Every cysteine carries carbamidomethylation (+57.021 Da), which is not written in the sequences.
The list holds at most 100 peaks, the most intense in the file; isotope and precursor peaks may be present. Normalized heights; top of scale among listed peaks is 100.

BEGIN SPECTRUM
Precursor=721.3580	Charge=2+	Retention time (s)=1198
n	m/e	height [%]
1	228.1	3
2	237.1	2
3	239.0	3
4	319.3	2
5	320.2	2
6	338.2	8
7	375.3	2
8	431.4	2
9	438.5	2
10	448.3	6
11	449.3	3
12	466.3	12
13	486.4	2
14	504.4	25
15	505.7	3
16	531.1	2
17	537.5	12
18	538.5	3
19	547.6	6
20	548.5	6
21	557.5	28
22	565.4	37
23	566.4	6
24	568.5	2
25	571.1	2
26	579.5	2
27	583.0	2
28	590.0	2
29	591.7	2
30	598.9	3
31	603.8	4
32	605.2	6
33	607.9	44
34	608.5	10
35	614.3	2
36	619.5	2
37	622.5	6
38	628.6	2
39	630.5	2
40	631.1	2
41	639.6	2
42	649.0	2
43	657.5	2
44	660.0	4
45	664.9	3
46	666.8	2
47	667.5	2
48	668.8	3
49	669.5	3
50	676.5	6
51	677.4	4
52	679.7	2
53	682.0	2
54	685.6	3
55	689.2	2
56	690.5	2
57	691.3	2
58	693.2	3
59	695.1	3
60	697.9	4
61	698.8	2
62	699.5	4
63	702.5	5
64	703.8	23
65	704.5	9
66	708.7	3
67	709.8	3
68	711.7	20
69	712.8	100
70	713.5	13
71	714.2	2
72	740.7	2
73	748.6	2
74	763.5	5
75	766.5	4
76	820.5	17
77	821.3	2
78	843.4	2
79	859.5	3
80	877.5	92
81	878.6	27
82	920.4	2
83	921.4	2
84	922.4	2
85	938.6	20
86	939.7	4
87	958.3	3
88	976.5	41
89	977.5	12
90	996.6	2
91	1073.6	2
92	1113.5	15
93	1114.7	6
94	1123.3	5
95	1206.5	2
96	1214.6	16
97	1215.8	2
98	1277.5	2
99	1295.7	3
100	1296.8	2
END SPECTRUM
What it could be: {"NITHVGGSGDGQTAK": "99%"}
Calculated mass: 1440.6957 Da
Backbone bonds with an ion: 9 of 14
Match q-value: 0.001
Species: Rhizobium johnstonii
Precursor neutral mass: 1440.701 Da
Matched peaks: b(2) = 228.1; b(4)-H2O = 448.3; b(4) = 466.3; y(5) = 504.4; a(5) = 537.5; y(12)^2 = 557.5; b(5) = 565.4; b(5) M+1 = 566.4; b(6)-NH3 = 605.2; y(13)^2 = 607.9; b(6) = 622.5; y(7) = 676.5; precursor-H2O^2 = 712.8; y(8) = 763.5; b(8) = 766.5; y(9) = 820.5; y(10)-H2O = 859.5; y(10) = 877.5; y(10) M+1 = 878.6; b(10)-H2O = 920.4; b(10) = 938.6; b(10) M+1 = 939.7; y(11) = 976.5; y(12) = 1113.5; y(12) M+1 = 1114.7; y(13) = 1214.6; y(13) M+1 = 1215.8; b(14) = 1295.7; b(14) M+1 = 1296.8

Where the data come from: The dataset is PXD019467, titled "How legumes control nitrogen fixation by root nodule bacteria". Sample from Rhizobium johnstonii 3841. The study compares the proteome of Rhizobium leguminosarum bv. viciae 3841 bacteroids isolated from pea root nodules with free-living cells, to support building a core metabolic model of bacteroid metabolism. Unlabelled bacteroids were mixed with 15N-labelled free-living cells in equal protein amounts (three replicates), separated by SDS-PAGE into gel slices, and each slice was analysed by LC-MS/MS. The sample: strain: 3841; material: bacterial cells (nodule bacteroids mixed with free-living cells); mix: unlabelled pea nodule bacteroids vs 15N-labelled free-living cells (AMS with succinate). Protein digestion was performed with trypsin. How were the spectra acquired? On LTQ Orbitrap, using CID. Fragments were measured at unit resolution, so match them within 0.5 m/z.